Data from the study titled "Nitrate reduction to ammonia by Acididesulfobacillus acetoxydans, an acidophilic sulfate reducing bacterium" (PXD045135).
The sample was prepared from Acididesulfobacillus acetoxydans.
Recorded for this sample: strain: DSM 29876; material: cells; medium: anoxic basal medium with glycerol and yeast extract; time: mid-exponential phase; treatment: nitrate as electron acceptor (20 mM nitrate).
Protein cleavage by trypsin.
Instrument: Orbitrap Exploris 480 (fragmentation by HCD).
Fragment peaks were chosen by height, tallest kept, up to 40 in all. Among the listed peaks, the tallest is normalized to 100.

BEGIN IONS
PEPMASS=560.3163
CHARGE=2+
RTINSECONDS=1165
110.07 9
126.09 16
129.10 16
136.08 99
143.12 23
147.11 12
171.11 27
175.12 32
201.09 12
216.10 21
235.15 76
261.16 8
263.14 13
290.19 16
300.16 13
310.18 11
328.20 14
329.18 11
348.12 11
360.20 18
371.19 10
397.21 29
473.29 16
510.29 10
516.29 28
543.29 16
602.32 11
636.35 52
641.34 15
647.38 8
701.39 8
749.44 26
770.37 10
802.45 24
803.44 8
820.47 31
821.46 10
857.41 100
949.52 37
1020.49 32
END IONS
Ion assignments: 175.12 (y1+), 360.20 (y3+), 473.29 (y4+), 636.35 (y5+), 749.44 (y6+), 820.47 (y7+), 949.52 (y8+), 171.11 (b2+), 300.16 (b3+), 371.19 (b4+), 803.44 (y7-NH3+), 143.12 (a2+), 201.09 (internal AE), 136.08 (Y immonium)
Shortlist:
1. VAEAIYLGQR (prob. 99%)
Modified residues: none; Chemical formula: C50H82N14O15; Intensity explained: 43%; Taxon: Acididesulfobacillus acetoxydans; Order not fixed by the main ion series: V1-A2, G8-Q9